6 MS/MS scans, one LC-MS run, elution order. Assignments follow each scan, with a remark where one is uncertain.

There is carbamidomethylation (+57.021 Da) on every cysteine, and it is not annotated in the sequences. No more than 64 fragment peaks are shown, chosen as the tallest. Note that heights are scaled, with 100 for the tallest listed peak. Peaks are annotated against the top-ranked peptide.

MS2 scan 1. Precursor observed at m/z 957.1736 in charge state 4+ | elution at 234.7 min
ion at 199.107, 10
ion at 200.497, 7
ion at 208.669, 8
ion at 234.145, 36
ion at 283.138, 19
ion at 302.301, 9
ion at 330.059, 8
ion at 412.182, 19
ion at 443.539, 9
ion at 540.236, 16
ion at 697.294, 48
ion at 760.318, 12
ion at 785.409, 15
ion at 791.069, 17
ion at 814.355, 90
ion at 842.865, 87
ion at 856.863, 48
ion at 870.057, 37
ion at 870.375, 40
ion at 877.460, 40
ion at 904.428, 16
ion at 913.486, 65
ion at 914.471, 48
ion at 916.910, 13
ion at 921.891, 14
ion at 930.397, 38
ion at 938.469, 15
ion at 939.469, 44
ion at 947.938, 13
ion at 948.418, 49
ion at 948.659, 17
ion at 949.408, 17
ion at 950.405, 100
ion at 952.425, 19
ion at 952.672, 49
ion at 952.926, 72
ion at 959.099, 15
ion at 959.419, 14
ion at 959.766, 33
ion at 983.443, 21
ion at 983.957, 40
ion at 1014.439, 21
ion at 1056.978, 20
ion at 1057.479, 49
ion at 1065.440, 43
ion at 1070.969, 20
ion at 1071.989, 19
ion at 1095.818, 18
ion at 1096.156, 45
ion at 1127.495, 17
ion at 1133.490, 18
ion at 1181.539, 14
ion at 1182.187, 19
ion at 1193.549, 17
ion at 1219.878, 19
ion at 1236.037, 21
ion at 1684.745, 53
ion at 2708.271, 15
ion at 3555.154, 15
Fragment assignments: 950.405 y9, 842.865 y16++, 952.926 precursor-NH3++++ 13C, 1684.745 y16, 1057.479 y20++ 13C, 952.672 precursor-NH3++++, 856.863 b15++, 1096.156 y30+++ 13C, 1065.440 y10, 870.375 b8, 930.397 b16++, 870.057 y24+++, 234.145 y2, 983.443 y19++, 1014.439 b18++, 1236.037 y23++, 1056.978 y20++, 1070.969 b19++, 283.138 b3, 412.182 b4, 952.425 precursor-H2O++++, 1095.818 y30+++, 1193.549 y11, 540.236 b5, 959.099 b26+++, 921.891 b16-NH3++, 1181.539 y32+++, 199.107 internal PT
Putative peptide: PANEQSQDFSIHNEDFPALPGSSYKDPTSSNDDSK isolated at M+1 (prob. 90%)
Taxon: Homo sapiens

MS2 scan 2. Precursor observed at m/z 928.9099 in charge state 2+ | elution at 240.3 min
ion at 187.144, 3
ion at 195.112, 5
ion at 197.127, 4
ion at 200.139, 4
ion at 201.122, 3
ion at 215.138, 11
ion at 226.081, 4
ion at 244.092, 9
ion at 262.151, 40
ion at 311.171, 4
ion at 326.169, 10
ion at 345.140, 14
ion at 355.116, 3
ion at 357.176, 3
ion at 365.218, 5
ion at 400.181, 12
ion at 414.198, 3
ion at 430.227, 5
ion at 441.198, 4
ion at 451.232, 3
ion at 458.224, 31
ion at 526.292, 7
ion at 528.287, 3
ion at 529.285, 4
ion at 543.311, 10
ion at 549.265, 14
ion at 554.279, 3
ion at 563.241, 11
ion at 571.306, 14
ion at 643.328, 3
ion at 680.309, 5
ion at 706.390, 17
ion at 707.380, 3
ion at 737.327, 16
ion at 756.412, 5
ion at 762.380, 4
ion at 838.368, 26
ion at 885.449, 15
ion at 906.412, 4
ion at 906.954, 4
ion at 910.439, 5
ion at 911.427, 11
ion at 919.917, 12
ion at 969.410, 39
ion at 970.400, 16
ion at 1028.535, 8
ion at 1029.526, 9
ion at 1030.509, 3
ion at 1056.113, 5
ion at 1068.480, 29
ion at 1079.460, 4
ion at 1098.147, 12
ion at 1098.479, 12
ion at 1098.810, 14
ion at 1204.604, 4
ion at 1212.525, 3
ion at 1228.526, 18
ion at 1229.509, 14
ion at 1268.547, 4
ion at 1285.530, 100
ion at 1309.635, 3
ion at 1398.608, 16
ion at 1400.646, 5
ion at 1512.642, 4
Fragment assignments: 1285.530 y12, 262.151 y2, 969.410 y9, 458.224 b4, 1068.480 y10, 838.368 y8, 1228.526 y11, 737.327 y7, 1398.608 y13, 571.306 b5, 345.140 internal TEN, 549.265 y5, 919.917 precursor-NH3++, 215.138 b2, 326.169 b3-H2O, 543.311 a5, 244.092 internal EN, 430.227 a4, 680.309 y6, 197.127 b2-H2O, 441.198 b4-NH3, 1512.642 y14, 226.081 internal EN-H2O, 554.279 b5-NH3, 357.176 internal ENI, 414.198 internal ENIG, 187.144 a2
Putative peptide: ITENIGCVMTGMTADSR isolated at M+1 (prob. 90%)
Taxon: Homo sapiens

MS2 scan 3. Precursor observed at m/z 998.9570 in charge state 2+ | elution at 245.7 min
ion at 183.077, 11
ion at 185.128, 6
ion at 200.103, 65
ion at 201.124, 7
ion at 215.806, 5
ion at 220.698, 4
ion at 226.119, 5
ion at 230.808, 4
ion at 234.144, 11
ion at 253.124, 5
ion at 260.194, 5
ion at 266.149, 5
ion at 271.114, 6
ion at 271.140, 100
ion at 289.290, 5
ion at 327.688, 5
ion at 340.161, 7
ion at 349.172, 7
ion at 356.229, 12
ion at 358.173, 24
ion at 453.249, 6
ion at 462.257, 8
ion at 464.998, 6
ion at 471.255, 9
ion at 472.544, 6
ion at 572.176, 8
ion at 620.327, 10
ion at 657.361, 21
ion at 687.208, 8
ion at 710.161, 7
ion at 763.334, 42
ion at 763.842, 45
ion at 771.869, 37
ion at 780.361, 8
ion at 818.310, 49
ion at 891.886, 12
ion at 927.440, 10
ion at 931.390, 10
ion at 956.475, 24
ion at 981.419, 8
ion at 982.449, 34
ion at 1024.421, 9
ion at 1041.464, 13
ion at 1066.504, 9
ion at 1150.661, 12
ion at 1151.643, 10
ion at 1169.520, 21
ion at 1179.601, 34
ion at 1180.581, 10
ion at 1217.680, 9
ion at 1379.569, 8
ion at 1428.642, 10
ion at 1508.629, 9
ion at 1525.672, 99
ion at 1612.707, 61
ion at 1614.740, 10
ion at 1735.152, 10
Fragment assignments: 271.140 b3, 1525.672 y13, 200.103 b2, 1612.707 y14, 763.842 y13++ 13C, 763.334 y13++, 1169.520 y10, 1041.464 y9, 234.144 y2, 183.077 b2-NH3, 1428.642 y12, 927.440 y8, 620.327 y6, 471.255 b5, 1024.421 y9-NH3, 1508.629 y13-NH3, 780.361 y7, 462.257 y4, 349.172 y3, 201.124 internal IS, 453.249 b5-H2O, 185.128 internal AI
Putative peptide: AQAISPCVQNFCSALDSK isolated at M+1 (prob. 90%)
Taxon: Homo sapiens

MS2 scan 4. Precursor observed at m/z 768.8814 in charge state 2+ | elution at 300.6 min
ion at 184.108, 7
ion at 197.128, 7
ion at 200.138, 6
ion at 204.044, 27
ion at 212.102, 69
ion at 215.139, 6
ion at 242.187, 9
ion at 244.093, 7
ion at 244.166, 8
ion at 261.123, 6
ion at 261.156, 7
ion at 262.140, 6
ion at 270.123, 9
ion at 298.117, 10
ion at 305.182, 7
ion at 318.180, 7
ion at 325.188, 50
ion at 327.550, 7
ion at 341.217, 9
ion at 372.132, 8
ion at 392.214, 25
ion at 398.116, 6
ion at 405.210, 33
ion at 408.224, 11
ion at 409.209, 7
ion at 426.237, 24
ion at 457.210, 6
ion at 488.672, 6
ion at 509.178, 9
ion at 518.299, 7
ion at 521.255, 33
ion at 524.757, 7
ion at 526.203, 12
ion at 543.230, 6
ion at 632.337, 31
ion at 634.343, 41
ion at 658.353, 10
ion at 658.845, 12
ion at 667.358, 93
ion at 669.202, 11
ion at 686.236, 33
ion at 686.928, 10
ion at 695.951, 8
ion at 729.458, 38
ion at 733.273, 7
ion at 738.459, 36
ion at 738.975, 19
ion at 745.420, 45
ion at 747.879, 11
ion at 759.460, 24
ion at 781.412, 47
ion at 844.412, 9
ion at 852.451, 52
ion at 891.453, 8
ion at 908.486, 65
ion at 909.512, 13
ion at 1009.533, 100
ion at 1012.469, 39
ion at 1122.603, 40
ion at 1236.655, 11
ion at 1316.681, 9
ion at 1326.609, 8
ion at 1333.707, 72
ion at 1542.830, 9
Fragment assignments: 1009.533 y9, 667.358 y12++, 1333.707 y12, 212.102 internal PN, 908.486 y8, 325.188 internal PNL, 745.420 y7, 405.210 y4, 632.337 y6, 204.044 b1, 426.237 internal PNLT, 658.845 y12-NH3++, 1236.655 y11, 658.353 y12-H2O++, 1316.681 y12-NH3, 341.217 internal LNL, 891.453 y8-NH3, 518.299 y5, 184.108 internal PN-CO, 197.128 internal LT-H2O, 318.180 y3, 261.156 y2, 215.139 internal LT, 398.116 b3-NH3
Putative peptide: (carb)-CPNLTYLNLSGNK (prob. 99%)
Taxon: Homo sapiens

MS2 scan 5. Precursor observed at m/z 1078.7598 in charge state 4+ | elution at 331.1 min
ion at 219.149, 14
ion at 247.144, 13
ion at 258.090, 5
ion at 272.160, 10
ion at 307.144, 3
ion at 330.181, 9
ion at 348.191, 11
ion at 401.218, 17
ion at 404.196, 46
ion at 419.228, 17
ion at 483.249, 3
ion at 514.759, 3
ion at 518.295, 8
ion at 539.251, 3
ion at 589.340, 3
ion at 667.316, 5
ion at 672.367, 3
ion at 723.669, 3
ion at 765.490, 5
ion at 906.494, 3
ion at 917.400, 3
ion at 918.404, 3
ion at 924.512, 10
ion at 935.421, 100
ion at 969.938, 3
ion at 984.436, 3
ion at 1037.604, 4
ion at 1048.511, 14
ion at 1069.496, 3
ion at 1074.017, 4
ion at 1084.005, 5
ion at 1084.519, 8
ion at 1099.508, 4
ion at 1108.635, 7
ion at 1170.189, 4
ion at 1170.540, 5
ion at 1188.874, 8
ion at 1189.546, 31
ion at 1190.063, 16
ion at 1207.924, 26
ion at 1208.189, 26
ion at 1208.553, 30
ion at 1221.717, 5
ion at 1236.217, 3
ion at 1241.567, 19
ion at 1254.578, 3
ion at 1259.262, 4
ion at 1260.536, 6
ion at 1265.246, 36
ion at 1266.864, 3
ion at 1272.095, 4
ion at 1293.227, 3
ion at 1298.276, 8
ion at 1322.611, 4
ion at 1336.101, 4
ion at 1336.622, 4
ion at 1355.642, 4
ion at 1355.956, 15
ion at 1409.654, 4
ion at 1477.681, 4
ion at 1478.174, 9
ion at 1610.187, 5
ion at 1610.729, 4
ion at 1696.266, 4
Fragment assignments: 404.196 y3, 1241.567 b13-NH3, 401.218 b4-H2O, 419.228 b4, 1355.956 y36+++, 219.149 a2, 247.144 b2, 348.191 b3, 272.160 internal VTA, 1478.174 y24++, 330.181 b3-H2O, 518.295 b5, 1409.654 y23++, 1099.508 y27+++, 1170.189 y29+++, 1336.101 y22++, 672.367 b7-H2O, 589.340 b6, 307.144 y2
Putative peptide: FVTAVATGGPDNQVHFEGYQVSN(deam)QCMALVRDECLLPCK (prob. 35%) or FVTAVATGGPDNQVHFEGYQ(deam)VSNQCMALVRDECLLPCK (prob. 20%) or FVTAVATGGPDNQVHFEGYQVSNQ(deam)CMALVRDECLLPCK (prob. 20%) or FVTAVATGGPDNQVHFEGYQVSNQCMALVRDECLLPCK isolated at M+1 (prob. 5%)
Taxon: Homo sapiens

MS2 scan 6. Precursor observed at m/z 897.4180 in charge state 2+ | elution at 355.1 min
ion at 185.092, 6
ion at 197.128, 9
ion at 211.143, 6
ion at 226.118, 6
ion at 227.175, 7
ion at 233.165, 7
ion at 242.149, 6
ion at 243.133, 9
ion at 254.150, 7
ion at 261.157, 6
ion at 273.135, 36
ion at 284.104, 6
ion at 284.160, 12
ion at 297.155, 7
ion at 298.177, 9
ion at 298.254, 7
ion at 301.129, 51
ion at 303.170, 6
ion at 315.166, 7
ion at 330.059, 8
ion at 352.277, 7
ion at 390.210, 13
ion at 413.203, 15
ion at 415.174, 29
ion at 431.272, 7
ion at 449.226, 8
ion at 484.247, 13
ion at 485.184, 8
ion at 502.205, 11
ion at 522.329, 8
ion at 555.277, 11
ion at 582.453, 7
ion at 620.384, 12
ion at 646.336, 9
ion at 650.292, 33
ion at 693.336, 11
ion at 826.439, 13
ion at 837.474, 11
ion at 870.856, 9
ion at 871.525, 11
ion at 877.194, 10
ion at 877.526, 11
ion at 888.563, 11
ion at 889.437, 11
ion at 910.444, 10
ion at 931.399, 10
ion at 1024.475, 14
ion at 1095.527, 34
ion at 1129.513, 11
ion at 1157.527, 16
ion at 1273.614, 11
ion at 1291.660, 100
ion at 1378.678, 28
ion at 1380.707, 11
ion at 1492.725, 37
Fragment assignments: 1291.660 y11, 301.129 b2, 1492.725 y13, 273.135 a2, 1095.527 y9, 650.292 y5, 415.174 b3, 1378.678 y12, 1024.475 y8, 390.210 y3, 284.160 internal SPV, 502.205 b4, 910.444 y7, 197.128 internal PV, 646.336 y11++, 485.184 b4-NH3, 185.092 internal SP, 284.104 b2-NH3
Putative peptide: NWNSPVANFIMESQR isolated at M+1 (prob. 90%)
Taxon: Homo sapiens

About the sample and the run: Sample from Homo sapiens. Sample details: material: cell lysate tryptic digest; method: 1D RP UHPLC-MS/MS, 600 min gradient. enzyme=trypsin. Precursors were fragmented using HCD.